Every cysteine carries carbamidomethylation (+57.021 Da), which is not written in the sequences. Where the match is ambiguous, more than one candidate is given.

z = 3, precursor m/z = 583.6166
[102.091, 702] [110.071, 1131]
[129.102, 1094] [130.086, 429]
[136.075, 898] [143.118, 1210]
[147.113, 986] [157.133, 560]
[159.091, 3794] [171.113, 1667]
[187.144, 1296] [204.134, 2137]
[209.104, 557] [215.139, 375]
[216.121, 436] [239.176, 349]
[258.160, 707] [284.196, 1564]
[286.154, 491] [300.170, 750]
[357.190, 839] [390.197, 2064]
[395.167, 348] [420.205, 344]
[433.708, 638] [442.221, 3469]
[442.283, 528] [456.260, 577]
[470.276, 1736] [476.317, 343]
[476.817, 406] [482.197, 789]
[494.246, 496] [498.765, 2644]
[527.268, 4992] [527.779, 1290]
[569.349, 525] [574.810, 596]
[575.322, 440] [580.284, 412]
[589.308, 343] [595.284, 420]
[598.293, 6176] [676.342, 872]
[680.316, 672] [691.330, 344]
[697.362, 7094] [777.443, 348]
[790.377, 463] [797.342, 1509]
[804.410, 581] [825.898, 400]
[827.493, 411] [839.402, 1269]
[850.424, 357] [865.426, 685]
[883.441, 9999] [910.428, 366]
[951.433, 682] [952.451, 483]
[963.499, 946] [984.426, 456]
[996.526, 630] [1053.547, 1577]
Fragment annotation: {"147.113": "y1", "589.308": "y5", "676.342": "y6", "839.402": "y7", "420.205": "y7++", "209.104": "b2", "482.197": "b5", "595.284": "b6", "797.342": "b8", "910.428": "b9", "129.102": "y1-H2O", "130.086": "y1-NH3", "286.154": "y5-H2O++", "110.071": "H immonium", "136.075": "Y immonium"}
Suggested sequence: HASGELSDIYSFHSAK
Conf.: strong, 90%
Modified residues: none
Molecular formula: C77H113N21O26
Cleavages seen: 8 of 15
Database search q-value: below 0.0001
Neutral mass: 1747.828 Da
Probable co-eluting peptide: LGIWVAHGEGK/2 at m/z 583.82, with b2 171.113, y2 204.134, b3 284.196, y4 390.197, b4 470.276, y6 598.293, y7 697.362, b7 777.443, y8 883.441, b9 963.499, y9 996.526, y10 1053.547

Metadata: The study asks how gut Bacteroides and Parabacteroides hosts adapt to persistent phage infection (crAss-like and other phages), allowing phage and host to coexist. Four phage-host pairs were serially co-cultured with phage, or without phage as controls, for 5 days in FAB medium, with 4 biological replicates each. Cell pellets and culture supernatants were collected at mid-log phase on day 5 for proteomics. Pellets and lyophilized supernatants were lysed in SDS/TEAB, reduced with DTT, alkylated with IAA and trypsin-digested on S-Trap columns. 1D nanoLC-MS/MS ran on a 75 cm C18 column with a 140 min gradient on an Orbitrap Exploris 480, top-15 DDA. For digestion, trypsin was used. Fragment spectra were generated by HCD and measured on Orbitrap Exploris 480.